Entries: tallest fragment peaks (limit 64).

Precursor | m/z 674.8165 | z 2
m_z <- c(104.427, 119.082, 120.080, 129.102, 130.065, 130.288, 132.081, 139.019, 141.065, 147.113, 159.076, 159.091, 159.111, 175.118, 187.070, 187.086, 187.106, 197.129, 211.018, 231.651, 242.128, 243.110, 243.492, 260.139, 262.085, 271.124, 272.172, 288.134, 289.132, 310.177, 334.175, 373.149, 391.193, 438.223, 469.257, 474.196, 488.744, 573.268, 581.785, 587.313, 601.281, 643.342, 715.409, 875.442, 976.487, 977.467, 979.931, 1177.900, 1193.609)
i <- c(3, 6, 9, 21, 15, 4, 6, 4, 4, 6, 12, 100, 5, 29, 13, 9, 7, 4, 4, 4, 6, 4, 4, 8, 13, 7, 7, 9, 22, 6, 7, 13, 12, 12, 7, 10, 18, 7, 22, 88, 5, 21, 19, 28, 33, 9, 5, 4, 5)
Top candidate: GEWTC[+57.0215]KPVSER, probability 0.99
Modifications: carbamidomethylation on C5; Chemical formula: C57H89N17O19S; Monoisotopic mass: 1347.6241 Da; Explained intensity: 72%; Observed mass: 1347.618 Da; Order not shown by the fragments: G1-E2, P7-V8, S9-E10
Matched peaks: 159.076 = a2, 159.091 = immonium W, 159.111 = internal-VS-CO, 175.118 = y1, 187.070 = b2, 187.106 = internal-VS, 197.129 = internal-PV, 260.139 = internal-WT-CO, 262.085 = internal-TC[+57.0215], 288.134 = internal-WT, 289.132 = internal-C[+57.0215]K, 373.149 = b3, 391.193 = y3, 438.223 = y7^2+, 474.196 = b4, 488.744 = y8^2+, 573.268 = y9-NH3^2+, 581.785 = y9^2+, 587.313 = y5, 715.409 = y6, 875.442 = y7, 976.487 = y8

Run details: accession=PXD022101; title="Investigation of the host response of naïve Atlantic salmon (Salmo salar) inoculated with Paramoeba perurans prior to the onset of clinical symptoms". Origin (species): Salmo salar. Sample conditions: material: blood serum. Proteins were subjected to digestion with trypsin. The fragmentation method was HCD, and the measurements were made on Q Exactive.